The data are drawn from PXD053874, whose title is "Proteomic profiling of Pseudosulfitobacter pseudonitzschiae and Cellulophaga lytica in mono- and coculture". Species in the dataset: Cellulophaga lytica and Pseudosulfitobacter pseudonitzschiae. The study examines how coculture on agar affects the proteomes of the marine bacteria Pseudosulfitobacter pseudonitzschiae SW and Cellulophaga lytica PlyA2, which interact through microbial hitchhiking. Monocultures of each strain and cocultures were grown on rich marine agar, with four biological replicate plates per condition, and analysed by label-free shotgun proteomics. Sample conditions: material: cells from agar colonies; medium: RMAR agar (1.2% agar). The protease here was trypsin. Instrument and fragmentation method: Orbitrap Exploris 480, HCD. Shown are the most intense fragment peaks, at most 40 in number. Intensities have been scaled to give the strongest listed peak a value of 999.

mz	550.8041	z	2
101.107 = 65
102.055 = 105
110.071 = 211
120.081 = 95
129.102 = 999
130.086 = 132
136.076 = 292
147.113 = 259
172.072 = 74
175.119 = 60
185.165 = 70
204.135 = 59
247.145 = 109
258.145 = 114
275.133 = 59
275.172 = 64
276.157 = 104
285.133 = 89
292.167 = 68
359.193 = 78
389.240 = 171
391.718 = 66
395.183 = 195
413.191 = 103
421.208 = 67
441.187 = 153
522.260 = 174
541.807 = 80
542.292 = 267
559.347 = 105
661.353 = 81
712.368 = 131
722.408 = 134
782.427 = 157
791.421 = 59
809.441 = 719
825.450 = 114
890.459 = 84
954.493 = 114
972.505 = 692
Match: KYSYGILEK
Confidence: 99%
Modifications: none
Elemental formula: C52H81N11O15
Precursor error: +2.1 ppm
Explained intensity: 69%
Bonds covered: 7 of 8
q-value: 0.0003
Source protein: Small ribosomal subunit protein uS4 (rpsD, F0RF17)
Taxon: Cellulophaga lytica
Cleavage: one end was not made by the enzyme
Residues whose order the peaks leave open: G5-I6
Fragment matches:
- y1, 147.113
- y2, 276.157
- y3, 389.240
- y5, 559.347
- y6, 722.408
- y7, 809.441
- y8, 972.505
- b2, 292.167
- b6, 712.368
- b7, 825.450
- b8, 954.493
- y1-H2O, 129.102
- y1-NH3, 130.086
- y2-H2O, 258.145
- a1, 101.107
- precursor-NH3++, 542.292
- internal-SYGI, 421.208
- E immonium, 102.055
- Y immonium, 136.076